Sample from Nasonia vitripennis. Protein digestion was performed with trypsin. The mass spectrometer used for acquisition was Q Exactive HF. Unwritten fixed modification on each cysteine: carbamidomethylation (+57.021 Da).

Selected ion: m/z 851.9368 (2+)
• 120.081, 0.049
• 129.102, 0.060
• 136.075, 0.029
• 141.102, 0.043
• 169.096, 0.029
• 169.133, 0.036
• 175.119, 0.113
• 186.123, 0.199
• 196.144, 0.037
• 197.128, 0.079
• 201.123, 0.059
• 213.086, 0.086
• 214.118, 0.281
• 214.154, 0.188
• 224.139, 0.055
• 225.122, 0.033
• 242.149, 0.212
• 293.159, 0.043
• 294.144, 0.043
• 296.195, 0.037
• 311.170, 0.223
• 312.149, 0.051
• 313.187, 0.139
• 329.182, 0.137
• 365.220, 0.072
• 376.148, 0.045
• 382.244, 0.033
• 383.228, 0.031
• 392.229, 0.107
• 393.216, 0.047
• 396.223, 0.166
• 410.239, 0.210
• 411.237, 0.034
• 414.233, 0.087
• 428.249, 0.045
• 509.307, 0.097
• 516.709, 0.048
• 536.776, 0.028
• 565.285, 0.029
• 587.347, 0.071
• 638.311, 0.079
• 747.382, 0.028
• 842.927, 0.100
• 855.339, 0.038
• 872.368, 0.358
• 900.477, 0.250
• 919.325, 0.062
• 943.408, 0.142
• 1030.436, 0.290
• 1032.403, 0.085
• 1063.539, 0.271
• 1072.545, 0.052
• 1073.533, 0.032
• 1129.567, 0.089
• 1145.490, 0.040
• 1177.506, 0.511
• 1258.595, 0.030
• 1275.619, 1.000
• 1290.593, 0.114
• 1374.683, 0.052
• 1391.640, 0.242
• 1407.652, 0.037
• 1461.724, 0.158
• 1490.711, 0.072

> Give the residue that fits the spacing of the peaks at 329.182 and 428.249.
Measured gap 99.067 versus residue mass 99.068: a match to valine (V).

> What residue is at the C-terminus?
Arginine [R].

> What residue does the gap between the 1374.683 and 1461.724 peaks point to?
Gap: 87.041 | Match: serine (S) | Residue mass: 87.032

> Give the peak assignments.
ion	m/z
y_1	175.119
y_5	587.347
y_8	900.477
y_9	1063.539
y_11	1275.619
y_11++	638.311
y_12	1374.683
y_13	1461.724
b_2	242.149
b_3	329.182
b_4	428.249
y_11-NH3	1258.595
b_2-H2O	224.139
b_2-NH3	225.122
b_3-H2O	311.170
b_4-H2O	410.239
a_2	214.154
precursor-H2O++	842.927
int(VP-CO)	169.133
int(VP)	197.128
int(LS)	201.123
int(PD)	213.086
int(PDY)	376.148
imm(Y)	136.075

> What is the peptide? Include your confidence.
1. QLSVPDYPSEAILDR (prob. 0.99)
Likely also present: DM(+15.99)HGDSPYLIMFGPDICGPGTKK (3+, m/z 851.39): y_7 747.382, b_8 919.325, b_9 1032.403, y_10 1072.545, y_11 1129.567, b_10 1145.490